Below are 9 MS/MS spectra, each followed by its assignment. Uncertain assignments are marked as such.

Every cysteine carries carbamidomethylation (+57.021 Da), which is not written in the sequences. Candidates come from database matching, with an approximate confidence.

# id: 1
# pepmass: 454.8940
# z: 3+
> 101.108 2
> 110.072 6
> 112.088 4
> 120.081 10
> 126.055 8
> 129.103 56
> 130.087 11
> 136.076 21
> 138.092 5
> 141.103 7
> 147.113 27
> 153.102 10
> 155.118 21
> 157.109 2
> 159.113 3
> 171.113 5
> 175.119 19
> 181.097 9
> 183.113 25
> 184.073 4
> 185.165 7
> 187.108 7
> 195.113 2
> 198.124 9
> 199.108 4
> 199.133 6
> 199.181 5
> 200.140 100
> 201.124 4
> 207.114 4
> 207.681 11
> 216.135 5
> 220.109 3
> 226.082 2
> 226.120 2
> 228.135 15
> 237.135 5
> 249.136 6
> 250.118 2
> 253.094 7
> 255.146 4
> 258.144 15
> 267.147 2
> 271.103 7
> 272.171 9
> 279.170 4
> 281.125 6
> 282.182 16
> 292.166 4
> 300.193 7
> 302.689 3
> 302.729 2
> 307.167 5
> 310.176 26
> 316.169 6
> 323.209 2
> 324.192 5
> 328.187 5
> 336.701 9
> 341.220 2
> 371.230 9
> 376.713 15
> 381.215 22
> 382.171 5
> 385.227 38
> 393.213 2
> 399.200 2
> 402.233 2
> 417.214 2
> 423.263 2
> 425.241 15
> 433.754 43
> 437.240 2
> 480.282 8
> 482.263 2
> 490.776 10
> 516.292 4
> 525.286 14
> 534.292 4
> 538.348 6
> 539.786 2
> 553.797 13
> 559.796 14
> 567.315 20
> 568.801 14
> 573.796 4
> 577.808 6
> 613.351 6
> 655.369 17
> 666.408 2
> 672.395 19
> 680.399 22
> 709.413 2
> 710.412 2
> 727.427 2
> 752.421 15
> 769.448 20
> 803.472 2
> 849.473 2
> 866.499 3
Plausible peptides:
- KSS[+79.9663]NPPPFRPR (90%)
- KS[+79.9663]SNPPPFRPR (5%)
These differ only in where the modification sits.
Fragment assignments (top candidate): 433.754 y7++, 385.227 y6++, 769.448 y6, 175.119 y1, 672.395 y5, 655.369 y5-NH3, 425.241 y7-NH3++, 752.421 y6-NH3, 376.713 y6-NH3++, 525.286 y9-H3PO4++, 568.801 y10-H3PO4++, 120.081 imm(F), 490.776 y8++, 272.171 y2, 336.701 y5++, 198.124 b2-H2O, 216.135 b2, 328.187 y5-NH3++, 292.166 internal PPP, 112.088 imm(R-NH3), 199.108 b2-NH3, 255.146 y2-NH3, 866.499 y7, 157.109 y1-H2O, 482.263 y8-NH3++, 399.200 b4-H3PO4, 101.108 a1, 849.473 y7-NH3

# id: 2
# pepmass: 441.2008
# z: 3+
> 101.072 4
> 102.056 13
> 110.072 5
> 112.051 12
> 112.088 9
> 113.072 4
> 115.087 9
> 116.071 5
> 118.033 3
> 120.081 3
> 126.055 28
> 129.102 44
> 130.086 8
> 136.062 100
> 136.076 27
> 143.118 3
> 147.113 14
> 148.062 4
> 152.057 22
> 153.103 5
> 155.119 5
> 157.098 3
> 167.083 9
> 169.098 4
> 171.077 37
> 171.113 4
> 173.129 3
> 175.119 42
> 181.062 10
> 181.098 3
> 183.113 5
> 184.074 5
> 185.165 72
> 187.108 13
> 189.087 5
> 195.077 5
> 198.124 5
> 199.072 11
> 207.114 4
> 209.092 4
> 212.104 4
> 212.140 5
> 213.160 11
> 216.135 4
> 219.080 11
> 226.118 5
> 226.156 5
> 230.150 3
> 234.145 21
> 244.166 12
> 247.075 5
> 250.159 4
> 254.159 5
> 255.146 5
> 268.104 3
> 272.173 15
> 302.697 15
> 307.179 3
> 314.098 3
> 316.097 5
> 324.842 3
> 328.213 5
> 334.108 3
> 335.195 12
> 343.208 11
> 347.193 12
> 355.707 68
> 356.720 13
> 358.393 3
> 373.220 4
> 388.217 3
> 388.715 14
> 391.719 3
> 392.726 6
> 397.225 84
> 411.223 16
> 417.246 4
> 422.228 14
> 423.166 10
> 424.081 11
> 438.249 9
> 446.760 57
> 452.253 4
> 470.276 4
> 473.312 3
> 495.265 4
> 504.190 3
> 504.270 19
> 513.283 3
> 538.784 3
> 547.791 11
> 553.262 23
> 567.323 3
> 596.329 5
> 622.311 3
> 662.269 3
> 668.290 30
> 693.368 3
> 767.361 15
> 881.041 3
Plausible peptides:
- ESDVT[+79.9663]PNRAPR (99%)
Fragment assignments: 397.225 y7-H3PO4++, 355.707 y6++, 446.760 y8-H3PO4++, 175.119 y1, 553.262 y9++, 504.270 y9-H3PO4++, 272.173 y2, 102.056 a1, 347.193 y6-NH3++, 343.208 y3, 199.072 b2-H2O, 547.791 y10-H3PO4++, 112.088 imm(R-NH3), 596.329 y5-NH3, 189.087 a2, 255.146 y2-NH3, 250.159 y4++, 307.179 y5++, 314.098 b3-H2O

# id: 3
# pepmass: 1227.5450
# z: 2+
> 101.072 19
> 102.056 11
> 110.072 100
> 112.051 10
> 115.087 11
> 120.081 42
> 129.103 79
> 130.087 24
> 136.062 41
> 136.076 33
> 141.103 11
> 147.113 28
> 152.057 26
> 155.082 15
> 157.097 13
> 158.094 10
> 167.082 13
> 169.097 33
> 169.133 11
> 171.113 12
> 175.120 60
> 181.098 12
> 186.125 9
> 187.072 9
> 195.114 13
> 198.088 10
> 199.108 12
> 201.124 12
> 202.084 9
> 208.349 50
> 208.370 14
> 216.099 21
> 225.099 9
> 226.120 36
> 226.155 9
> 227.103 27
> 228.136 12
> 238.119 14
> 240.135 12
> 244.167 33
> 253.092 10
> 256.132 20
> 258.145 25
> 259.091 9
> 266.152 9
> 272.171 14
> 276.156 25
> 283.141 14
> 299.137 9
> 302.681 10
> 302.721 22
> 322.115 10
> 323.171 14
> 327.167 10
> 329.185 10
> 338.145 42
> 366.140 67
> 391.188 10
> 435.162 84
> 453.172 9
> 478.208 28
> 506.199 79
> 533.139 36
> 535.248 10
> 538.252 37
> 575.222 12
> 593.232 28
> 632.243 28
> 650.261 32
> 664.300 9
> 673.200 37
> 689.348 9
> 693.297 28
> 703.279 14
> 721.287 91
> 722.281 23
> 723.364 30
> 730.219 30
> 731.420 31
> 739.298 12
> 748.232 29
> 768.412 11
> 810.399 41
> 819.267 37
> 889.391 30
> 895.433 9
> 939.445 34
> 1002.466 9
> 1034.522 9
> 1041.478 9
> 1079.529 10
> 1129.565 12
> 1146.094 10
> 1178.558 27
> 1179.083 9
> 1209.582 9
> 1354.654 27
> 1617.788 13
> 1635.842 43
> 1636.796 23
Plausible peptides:
- [+42.0106]-ADHS[+79.9663]ASGAPALSTNIESGKFDEK (90%)
- [+42.0106]-ADHSAS[+79.9663]GAPALSTNIESGKFDEK (10%)
These differ only in where the modification sits.
Fragment assignments (top candidate): 110.072 imm(H), 721.287 b8-H3PO4, 435.162 b4-H3PO4, 506.199 b5-H3PO4, 129.103 y1-H2O, 366.140 b3, 1635.842 y15, 338.145 a3, 120.081 imm(F), 810.399 y7, 538.252 y4, 673.200 b6-H2O, 819.267 b8, 533.139 b4, 226.120 internal GAP, 939.445 y8, 169.097 internal AP, 650.261 b7-H3PO4, 730.219 b7-H2O, 889.391 b10-H3PO4, 723.364 y6, 748.232 b7, 593.232 b6-H3PO4, 147.113 y1, 1178.558 prec-H3PO4++, 1354.654 y12, 258.145 y2-H2O, 276.156 y2, 130.087 y1-NH3, 216.099 internal TN, 201.124 internal LS, 240.135 internal APA, 228.136 internal NI, 102.056 imm(E), 141.103 internal AP-CO, 253.092 internal DH, 198.088 internal TN-H2O, 391.188 y3, 329.185 internal TNI, 186.125 internal GK, 225.099 internal DH-CO, 1034.522 y9-H2O, 1002.466 b11-H3PO4

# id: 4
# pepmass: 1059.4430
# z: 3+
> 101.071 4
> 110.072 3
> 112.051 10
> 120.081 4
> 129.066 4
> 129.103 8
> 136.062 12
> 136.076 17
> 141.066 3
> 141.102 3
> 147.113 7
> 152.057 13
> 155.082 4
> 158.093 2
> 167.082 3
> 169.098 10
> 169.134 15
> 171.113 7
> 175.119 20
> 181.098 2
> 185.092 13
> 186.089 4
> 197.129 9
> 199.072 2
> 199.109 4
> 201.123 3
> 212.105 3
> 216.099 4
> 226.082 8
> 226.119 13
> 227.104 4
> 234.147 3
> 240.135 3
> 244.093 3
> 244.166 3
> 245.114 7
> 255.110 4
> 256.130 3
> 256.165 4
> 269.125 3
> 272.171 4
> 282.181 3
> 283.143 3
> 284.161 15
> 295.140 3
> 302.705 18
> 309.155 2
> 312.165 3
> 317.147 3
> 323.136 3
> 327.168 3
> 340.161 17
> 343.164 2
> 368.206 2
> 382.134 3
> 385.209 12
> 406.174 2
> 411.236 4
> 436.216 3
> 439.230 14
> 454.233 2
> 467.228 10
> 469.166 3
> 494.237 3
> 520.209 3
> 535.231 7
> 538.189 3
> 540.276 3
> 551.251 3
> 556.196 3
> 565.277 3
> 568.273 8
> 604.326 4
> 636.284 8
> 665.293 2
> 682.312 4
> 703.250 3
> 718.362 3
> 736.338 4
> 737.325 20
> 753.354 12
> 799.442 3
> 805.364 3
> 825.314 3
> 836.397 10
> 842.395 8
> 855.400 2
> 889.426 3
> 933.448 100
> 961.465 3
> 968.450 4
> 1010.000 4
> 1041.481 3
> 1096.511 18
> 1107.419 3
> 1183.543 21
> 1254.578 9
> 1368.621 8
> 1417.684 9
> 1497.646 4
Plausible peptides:
- SSSSSSSEGTYT[+79.9663]PGANVENASYPVTTCAER (15%)
- S[+79.9663]SSSSSSEGTYTPGANVENASYPVTTCAER (10%)
- SSSSS[+79.9663]SSEGTYTPGANVENASYPVTTCAER (10%)
- SSSS[+79.9663]SSSEGTYTPGANVENASYPVTTCAER (10%)
These differ only in where the modification sits.
Fragment assignments (top candidate): 933.448 y8, 1183.543 y10, 737.325 y6, 175.119 y1, 1096.511 y9, 340.161 internal PGAN, 136.076 imm(Y), 439.230 internal PGANV, 226.119 internal PGA, 467.228 y8++, 836.397 y7, 1254.578 y11, 636.284 y5, 1368.621 y12, 568.273 internal PGANVE, 535.231 y4, 968.450 y18++, 244.093 b3-H2O, 343.164 internal NVE, 158.093 y1-NH3

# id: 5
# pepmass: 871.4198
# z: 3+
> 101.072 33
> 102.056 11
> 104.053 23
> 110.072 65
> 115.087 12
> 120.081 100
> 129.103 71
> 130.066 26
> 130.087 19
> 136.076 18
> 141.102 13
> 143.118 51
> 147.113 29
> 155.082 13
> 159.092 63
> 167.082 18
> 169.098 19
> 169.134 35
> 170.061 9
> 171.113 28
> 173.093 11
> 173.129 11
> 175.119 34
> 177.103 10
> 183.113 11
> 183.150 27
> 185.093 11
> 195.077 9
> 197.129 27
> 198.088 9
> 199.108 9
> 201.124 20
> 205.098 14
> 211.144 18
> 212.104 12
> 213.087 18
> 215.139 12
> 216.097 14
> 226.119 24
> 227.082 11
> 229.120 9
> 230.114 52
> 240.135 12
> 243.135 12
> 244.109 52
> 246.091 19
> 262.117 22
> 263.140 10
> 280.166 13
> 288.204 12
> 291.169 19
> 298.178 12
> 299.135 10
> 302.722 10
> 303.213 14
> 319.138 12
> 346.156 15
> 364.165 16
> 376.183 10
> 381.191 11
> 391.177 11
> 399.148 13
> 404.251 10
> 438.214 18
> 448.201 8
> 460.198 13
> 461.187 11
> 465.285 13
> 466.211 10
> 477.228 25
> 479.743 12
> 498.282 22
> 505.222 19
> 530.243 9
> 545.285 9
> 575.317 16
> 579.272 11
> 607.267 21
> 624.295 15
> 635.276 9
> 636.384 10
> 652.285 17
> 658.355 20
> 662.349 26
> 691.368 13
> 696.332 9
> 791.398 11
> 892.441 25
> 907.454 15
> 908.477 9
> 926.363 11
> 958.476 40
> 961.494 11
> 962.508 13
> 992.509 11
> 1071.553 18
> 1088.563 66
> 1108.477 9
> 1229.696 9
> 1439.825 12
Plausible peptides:
- RLS[+79.9663]SSADELSVSGATIPTFDHSVR (35%)
- RLSS[+79.9663]SADELSVSGATIPTFDHSVR (30%)
- RLSSS[+79.9663]ADELSVSGATIPTFDHSVR (25%)
These differ only in where the modification sits.
Fragment assignments (top candidate): 120.081 imm(F), 110.072 imm(H), 958.476 y8, 175.119 y1, 498.282 y4, 1071.553 y9, 479.743 y8++, 102.056 imm(E), 926.363 b8, 992.509 y19-H2O++, 908.477 y17++, 1108.477 b10-H2O

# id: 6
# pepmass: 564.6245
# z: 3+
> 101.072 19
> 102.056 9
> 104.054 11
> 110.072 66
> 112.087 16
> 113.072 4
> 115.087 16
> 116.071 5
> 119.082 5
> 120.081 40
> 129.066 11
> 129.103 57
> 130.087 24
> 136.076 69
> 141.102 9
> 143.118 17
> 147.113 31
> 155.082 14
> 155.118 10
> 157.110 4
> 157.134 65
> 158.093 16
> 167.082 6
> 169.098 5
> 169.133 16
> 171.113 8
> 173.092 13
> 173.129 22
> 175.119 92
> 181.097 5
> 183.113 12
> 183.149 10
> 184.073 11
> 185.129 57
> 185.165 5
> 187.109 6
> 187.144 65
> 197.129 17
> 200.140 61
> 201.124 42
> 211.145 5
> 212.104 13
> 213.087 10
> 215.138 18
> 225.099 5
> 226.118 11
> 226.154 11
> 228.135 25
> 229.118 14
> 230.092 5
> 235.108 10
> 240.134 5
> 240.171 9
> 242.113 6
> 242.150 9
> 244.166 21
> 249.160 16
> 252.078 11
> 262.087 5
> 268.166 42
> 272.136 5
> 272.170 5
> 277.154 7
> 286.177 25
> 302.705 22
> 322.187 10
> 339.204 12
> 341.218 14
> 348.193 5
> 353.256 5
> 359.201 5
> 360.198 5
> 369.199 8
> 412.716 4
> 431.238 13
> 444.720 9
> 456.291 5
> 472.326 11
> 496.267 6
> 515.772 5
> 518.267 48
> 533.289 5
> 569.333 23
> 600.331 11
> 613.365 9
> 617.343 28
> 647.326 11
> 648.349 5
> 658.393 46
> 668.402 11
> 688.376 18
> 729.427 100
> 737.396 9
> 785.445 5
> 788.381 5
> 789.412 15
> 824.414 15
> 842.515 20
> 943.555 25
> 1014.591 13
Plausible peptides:
- NLLTCATQTAVSAANR selected as M+1 (90%)
Fragment assignments: 175.119 y1, 200.140 a2, 518.267 y5, 617.343 y6, 228.135 b2, 101.072 imm(Q), 688.376 y7, 112.087 imm(R-NH3), 158.093 y1-NH3, 789.412 y8, 341.218 b3, 431.238 y4, 360.198 y3, 272.136 y2-NH3, 157.110 y1-H2O

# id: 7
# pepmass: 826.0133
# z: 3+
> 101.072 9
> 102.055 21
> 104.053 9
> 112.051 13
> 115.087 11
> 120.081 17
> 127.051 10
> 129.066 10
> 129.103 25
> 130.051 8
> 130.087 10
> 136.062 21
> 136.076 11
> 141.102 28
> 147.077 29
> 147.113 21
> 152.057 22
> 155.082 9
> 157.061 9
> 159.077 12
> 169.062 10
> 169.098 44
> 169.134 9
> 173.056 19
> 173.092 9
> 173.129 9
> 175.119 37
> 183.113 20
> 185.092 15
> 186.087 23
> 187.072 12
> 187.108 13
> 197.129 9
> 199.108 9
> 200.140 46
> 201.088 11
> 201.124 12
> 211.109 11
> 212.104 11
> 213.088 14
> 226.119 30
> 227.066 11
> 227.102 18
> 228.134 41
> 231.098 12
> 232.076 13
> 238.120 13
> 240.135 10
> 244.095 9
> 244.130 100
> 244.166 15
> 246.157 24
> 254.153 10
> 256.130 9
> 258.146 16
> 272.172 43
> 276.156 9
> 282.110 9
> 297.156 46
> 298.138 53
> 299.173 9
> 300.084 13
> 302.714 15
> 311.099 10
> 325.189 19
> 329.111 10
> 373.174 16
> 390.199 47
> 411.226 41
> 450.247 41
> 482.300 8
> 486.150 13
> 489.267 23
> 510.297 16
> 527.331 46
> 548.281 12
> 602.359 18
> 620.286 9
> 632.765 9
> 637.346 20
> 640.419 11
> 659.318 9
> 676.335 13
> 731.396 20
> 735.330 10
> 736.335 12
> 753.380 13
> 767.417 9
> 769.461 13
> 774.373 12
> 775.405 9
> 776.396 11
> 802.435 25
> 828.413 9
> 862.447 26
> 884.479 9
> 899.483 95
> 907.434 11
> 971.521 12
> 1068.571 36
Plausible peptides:
- GDSS[+79.9663]AGSRPDS[+79.9663]ATEVPAELVNEK (20%)
- GDSS[+79.9663]AGSRPDSAT[+79.9663]EVPAELVNEK (15%)
- GDS[+79.9663]SAGSRPDS[+79.9663]ATEVPAELVNEK (10%)
- GDSS[+79.9663]AGS[+79.9663]RPDSATEVPAELVNEK (10%)
These differ only in where the modification sits.
Fragment assignments (top candidate): 899.483 y8, 390.199 y3, 450.247 y8++, 802.435 y7, 129.103 y1-H2O, 489.267 y4, 102.055 imm(E), 147.113 y1, 731.396 y6, 173.056 b2, 258.146 y2-H2O, 373.174 y3-NH3, 130.087 y1-NH3, 329.111 b4-H3PO4, 276.156 y2

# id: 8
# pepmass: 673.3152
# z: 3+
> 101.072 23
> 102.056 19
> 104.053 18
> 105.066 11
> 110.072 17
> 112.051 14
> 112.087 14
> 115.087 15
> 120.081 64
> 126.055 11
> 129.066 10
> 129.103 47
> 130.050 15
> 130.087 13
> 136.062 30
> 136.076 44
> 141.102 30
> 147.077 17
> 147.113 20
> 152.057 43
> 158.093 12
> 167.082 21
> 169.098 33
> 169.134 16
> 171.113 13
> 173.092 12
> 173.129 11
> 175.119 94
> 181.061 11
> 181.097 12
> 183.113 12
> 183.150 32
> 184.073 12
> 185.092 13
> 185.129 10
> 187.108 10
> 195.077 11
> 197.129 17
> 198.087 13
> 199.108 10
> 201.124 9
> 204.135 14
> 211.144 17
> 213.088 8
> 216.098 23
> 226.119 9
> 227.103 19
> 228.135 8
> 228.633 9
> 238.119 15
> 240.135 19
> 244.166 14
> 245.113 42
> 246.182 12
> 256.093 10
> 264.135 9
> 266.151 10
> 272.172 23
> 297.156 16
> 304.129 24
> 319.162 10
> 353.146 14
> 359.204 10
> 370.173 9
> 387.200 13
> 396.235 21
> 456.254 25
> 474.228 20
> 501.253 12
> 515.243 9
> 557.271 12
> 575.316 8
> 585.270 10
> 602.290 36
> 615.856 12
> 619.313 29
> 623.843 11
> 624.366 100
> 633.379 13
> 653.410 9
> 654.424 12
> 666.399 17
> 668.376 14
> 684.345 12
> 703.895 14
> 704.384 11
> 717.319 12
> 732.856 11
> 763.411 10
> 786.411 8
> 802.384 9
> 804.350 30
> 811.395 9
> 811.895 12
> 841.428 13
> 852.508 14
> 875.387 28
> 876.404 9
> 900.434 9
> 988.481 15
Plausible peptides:
- APS[+79.9663]PERTPLLASDQSPDR selected as M+1 (90%)
Fragment assignments: 175.119 y1, 602.290 y5, 169.098 b2, 141.102 a2, 804.350 y7, 875.387 y8, 101.072 imm(Q), 474.228 y4, 102.056 imm(E), 988.481 y9, 238.119 b3-H3PO4, 112.087 imm(R-NH3), 387.200 y3, 841.428 y15++, 717.319 y6, 158.093 y1-NH3, 585.270 y5-NH3, 515.243 b9++, 370.173 y3-NH3

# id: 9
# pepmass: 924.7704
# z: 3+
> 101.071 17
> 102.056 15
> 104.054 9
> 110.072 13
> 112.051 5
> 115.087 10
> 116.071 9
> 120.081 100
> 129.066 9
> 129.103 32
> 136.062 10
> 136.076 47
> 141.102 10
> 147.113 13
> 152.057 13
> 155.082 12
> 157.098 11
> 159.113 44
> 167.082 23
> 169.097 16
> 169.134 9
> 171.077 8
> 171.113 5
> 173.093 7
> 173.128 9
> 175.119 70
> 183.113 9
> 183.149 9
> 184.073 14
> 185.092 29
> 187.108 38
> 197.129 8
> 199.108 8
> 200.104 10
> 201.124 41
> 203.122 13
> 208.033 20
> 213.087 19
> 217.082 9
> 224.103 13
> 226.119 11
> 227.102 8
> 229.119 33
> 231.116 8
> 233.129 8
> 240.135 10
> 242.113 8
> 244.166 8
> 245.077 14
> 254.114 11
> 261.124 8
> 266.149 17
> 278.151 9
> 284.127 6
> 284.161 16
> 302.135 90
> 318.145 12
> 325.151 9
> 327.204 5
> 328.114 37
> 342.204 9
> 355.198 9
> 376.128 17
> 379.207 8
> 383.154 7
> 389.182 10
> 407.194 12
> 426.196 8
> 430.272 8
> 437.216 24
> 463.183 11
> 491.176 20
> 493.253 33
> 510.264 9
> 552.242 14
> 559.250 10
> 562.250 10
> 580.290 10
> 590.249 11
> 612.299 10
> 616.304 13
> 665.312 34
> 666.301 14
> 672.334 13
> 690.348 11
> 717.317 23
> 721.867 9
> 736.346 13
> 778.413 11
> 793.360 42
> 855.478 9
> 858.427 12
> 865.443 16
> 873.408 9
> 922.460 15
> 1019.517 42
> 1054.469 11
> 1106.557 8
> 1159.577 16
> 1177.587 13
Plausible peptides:
- SVDLPSSATSVTSPS[+79.9663]VASPGSILDFDR (45%)
- SVDLPSSATSVTS[+79.9663]PSVASPGSILDFDR (20%)
- SVDLPSSATSVTSPSVAS[+79.9663]PGSILDFDR (10%)
- SVDLPSSATSVT[+79.9663]SPSVASPGSILDFDR (5%)
These differ only in where the modification sits.
Fragment assignments (top candidate): 120.081 imm(F), 302.135 b3, 175.119 y1, 159.113 a2, 1019.517 y9, 187.108 b2, 437.216 y3, 169.097 b2-H2O, 865.443 y7, 1159.577 y11-H2O, 922.460 y8, 552.242 y4, 1177.587 y11, 224.103 internal SPG-H2O, 858.427 b9, 778.413 y6, 580.290 y11-H2O++, 721.867 y14-H3PO4++, 510.264 y9++, 355.198 internal VASP, 342.204 internal ILD, 1106.557 y10, 242.113 internal SPG, 284.127 b3-H2O

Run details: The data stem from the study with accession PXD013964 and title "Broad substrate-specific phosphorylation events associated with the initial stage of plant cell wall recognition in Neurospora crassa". The sample was prepared from Neurospora crassa. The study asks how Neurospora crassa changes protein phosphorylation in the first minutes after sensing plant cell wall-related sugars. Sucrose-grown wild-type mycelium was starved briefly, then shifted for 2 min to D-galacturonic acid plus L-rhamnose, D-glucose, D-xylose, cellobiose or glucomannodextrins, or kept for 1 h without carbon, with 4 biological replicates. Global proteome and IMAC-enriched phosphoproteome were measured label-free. Proteins were subjected to digestion with trypsin. Instrument: Q Exactive.